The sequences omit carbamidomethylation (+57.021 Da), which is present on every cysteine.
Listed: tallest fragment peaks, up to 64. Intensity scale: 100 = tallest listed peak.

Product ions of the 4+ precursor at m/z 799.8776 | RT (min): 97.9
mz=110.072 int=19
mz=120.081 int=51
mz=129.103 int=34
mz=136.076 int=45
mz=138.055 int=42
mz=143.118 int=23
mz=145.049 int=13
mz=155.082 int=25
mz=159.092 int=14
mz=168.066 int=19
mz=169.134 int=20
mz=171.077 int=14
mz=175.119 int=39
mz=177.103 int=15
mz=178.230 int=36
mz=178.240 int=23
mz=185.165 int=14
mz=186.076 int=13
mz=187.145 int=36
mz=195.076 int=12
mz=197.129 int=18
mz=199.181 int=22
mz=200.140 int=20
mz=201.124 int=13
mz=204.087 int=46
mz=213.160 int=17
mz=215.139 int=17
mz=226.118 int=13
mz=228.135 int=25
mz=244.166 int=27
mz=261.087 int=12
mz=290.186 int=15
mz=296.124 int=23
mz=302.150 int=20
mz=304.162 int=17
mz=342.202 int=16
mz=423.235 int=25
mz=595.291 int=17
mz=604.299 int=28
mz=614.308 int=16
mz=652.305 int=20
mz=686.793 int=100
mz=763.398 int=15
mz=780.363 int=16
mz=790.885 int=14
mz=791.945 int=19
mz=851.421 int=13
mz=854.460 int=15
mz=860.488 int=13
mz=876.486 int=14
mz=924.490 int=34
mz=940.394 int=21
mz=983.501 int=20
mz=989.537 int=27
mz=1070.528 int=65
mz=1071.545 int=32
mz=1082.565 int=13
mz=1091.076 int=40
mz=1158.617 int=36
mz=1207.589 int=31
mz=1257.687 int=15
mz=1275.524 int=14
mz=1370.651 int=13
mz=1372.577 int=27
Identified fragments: none
Proposed peptide: none found
Neutral mass: 3195.481 Da

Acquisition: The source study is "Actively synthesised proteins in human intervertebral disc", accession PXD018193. The analysed material came from Homo sapiens. Proteins were cut into peptides with trypsin. MS/MS on Orbitrap Fusion Lumos, fragmentation by HCD.